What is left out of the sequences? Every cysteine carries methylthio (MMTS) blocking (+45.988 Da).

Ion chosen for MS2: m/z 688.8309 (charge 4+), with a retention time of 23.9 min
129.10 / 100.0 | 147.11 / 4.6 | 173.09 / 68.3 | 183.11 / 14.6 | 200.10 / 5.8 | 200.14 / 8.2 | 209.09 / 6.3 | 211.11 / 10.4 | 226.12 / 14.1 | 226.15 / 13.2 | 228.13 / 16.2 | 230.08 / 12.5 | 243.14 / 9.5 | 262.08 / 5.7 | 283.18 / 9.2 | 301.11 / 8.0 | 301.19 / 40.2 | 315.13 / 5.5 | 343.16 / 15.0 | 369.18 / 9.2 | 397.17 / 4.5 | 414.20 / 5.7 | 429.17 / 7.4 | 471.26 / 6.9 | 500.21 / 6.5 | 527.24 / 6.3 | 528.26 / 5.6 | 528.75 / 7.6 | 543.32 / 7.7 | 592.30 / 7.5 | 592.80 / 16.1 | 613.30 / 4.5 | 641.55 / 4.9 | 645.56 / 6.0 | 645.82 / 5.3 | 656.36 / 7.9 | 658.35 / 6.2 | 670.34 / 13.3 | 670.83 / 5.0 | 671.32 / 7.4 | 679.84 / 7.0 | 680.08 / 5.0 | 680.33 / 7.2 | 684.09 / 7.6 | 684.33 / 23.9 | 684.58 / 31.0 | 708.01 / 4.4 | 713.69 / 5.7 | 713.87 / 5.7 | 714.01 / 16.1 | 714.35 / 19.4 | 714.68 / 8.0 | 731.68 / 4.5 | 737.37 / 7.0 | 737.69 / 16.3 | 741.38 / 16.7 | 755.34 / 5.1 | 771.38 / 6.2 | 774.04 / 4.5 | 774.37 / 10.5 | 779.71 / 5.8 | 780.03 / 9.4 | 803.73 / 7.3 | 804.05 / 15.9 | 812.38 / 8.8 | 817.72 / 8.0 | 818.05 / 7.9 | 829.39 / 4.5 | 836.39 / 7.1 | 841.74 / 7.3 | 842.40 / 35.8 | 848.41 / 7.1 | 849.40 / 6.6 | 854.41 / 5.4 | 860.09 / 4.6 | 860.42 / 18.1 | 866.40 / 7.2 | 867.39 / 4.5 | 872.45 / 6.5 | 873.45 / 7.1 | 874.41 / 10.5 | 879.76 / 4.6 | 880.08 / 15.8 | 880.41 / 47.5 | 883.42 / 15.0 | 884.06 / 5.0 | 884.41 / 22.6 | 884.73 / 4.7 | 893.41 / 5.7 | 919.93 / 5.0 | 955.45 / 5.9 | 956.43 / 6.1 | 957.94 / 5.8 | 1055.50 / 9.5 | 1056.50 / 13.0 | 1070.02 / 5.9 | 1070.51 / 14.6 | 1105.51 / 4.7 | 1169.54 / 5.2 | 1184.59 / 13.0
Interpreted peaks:
147.11,y1+ +K
301.19,y3+ +PG
543.32,y5+ +NK
658.35,y6+ +N(deam)
1184.59,y11+
592.80,y11++
713.87,y13++ +NK
771.38,y14++ +N(deam)
893.41,y16++ +ED
957.94,y17++ +E
1070.51,y19++ +PK
714.01,y19+++
737.69,y20+++ +A
804.05,y22+++ +AQ
842.40,y23+++ +D
880.41,y24+++ +N
228.13,b2+ +LN
343.16,b3+ +D
414.20,b4+ +A
613.30,b6+ +QA
1105.51,b20++
818.05,b22+++ +NK
129.10,y1-H2O+
283.18,y3-H2O+
884.41,y8-H2O+
211.11,b2-NH3+
397.17,b4-NH3+
200.14,a2+
684.33,parent-H2O++++
684.58,parent-NH3++++
301.11,int NDA
315.13,int DAQ
429.17,int NDAQ
527.24,int PGKED
Sequence: LNDAQAPKEEDN(deam)NKPGKEDN(deam)NKPGK, 60%; else LNDAQAPKEEDNN(deam)KPGKEDN(deam)NKPGK, 30%; else LNDAQAPKEEDN(deam)NKPGKEDNN(deam)KPGK, 5%

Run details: The digest was prepared with trypsin. Fragmented using HCD.